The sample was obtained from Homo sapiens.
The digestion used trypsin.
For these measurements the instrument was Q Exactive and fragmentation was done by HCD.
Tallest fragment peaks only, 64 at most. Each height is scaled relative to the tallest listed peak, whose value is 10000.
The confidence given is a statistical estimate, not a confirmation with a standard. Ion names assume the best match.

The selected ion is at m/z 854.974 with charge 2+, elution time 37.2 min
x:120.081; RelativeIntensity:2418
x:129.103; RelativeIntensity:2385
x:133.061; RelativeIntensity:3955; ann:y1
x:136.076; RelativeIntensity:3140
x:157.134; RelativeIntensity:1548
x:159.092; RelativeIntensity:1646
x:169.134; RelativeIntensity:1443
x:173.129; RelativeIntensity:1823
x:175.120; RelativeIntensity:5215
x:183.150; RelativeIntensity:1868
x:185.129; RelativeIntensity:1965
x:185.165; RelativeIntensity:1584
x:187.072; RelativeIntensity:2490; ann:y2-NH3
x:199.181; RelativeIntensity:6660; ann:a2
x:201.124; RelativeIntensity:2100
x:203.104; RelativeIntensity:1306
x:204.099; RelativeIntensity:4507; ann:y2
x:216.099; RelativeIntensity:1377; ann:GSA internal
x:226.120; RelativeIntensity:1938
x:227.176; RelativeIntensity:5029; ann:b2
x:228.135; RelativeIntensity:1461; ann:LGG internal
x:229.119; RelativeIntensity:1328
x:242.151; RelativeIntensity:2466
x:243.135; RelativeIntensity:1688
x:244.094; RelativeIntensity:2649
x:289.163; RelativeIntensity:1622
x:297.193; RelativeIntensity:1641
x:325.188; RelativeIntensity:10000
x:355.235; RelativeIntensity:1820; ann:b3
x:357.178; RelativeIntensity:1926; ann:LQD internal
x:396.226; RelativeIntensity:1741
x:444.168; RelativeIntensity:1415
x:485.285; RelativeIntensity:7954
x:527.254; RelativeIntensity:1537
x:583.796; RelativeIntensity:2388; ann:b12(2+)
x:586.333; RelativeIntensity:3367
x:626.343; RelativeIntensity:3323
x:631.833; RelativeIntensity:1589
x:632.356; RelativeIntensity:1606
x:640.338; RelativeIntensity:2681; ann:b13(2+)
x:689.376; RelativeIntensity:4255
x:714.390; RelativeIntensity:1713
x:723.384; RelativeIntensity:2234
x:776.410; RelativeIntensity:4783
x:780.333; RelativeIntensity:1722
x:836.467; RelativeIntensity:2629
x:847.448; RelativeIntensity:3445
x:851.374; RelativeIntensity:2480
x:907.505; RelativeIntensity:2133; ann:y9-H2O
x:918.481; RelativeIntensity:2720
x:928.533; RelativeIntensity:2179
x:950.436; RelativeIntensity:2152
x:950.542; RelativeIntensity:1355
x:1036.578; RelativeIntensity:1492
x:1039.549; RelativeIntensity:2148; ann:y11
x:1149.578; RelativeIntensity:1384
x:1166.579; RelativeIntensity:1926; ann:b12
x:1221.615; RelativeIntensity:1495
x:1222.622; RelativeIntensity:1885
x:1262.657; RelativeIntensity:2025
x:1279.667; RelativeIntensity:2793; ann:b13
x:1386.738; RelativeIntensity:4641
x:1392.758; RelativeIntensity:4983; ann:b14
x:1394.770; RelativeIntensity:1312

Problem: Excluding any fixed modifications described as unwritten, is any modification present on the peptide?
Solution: No, nothing to report.

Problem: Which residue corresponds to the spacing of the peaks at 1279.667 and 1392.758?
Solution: Difference 113.091, in line with leucine or isoleucine (L/I) (residue mass 113.084).

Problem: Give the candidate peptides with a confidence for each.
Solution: {"LLQDSLGGSAHSILIAN": "99%"}

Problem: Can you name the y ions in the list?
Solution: y1, y2 and y11.

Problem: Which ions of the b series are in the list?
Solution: b2, b3, b12, b13 and b14.